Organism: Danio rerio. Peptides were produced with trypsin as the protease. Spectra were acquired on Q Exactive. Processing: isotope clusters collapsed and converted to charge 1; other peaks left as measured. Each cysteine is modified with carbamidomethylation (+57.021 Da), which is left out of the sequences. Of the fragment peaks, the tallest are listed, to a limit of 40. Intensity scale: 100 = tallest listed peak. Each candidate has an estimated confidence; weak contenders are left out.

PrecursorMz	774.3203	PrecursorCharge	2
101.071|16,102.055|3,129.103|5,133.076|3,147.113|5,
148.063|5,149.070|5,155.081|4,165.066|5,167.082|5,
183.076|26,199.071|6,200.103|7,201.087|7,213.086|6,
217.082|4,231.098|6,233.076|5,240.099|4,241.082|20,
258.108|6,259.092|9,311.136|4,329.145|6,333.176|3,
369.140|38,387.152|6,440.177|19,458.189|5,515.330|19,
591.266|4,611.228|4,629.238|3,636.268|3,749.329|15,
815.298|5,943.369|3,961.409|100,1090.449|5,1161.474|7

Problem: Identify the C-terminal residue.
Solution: Lysine [K].

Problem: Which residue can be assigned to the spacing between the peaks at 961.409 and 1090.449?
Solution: The interval measures 129.040 and matches glutamate (E), residue mass 129.043.

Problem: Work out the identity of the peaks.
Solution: 147.113 y1 +K, 333.176 y3 +AD, 591.266 y5 +EE, 749.329 y7 +GT, 961.409 y9 +PD, 1090.449 y10 +E, 1161.474 y11 +A, 259.092 b2 +EE, 387.152 b3 +Q, 458.189 b4 +A, 129.103 y1-H2O, 636.268 y12-H2O²⁺, 241.082 b2-H2O, 369.140 b3-H2O, 440.177 b4-H2O, 102.055 a1, 231.098 a2, 183.076 int AE-H2O, 200.103 int QA, 201.087 int AE, 213.086 int PD, 240.099 int EQ-H2O, 258.108 int EQ, 311.136 int EQA-H2O, 329.145 int EQA, 629.238 int PDGTEE, 101.071 immonium Q

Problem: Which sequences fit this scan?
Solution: EEQAEPDGTEEADK, 99%

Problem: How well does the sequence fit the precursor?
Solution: The computed m/z is 774.3208; the error is therefore -0.7 ppm.

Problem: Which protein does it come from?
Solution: Myosin heavy chain, fast skeletal muscle (myhz1.3, B8A569), residues 374 to 387 (other genes whose proteins hold it: 5).

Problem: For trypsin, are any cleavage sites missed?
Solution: Count: 0.

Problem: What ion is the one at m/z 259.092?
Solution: Peak m/z 259.092 -> b2: the first 2 residues (EE), charge 1+.